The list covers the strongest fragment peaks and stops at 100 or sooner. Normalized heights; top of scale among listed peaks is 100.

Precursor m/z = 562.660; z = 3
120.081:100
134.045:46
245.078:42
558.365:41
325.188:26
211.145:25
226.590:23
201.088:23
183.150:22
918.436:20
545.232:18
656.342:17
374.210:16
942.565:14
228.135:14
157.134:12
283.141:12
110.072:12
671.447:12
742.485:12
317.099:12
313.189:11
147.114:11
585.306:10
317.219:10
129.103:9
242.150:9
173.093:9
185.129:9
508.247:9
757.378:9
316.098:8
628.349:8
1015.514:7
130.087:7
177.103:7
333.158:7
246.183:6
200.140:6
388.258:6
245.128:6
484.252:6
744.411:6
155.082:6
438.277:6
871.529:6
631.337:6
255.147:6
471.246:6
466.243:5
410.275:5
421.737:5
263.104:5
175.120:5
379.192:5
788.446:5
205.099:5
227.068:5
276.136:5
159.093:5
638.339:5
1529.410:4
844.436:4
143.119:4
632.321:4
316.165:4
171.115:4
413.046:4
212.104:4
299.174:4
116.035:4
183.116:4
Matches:
#1 GGIGFQAIAEALGLAAVK (prob. 0.99)
Molecular formula: C77H128N20O22 | Explained intensity: 34% | Bonds covered: 10 of 17 | Observed mass: 1684.958 Da | Residues the ladder does not order: G1-I3, G4-I8, G13-L14
Identified fragments: immonium F = 120.081, y1-H2O = 129.103, y1-NH3 = 130.087, y1 = 147.114, a3 = 200.140, b3 = 228.135, internal ALG = 242.150, y2 = 246.183, internal QAI = 313.189, y3 = 317.219, internal GFQ = 333.158, y4 = 388.258, y6 = 558.365, y7 = 671.447, y8 = 742.485, b8 = 744.411, y9 = 871.529, y10 = 942.565

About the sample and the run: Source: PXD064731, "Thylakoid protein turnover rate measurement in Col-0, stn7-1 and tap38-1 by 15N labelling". The sample is from Arabidopsis thaliana. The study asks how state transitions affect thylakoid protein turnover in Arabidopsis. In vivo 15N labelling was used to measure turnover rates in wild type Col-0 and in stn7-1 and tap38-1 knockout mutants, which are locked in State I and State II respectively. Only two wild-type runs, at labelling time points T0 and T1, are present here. Conditions of this sample: strain: Col-0; genotype: wild type; treatment: 15N metabolic labelling. Digestion of the proteins employed trypsin. The spectra come from Orbitrap Exploris 240, and fragmentation was by HCD.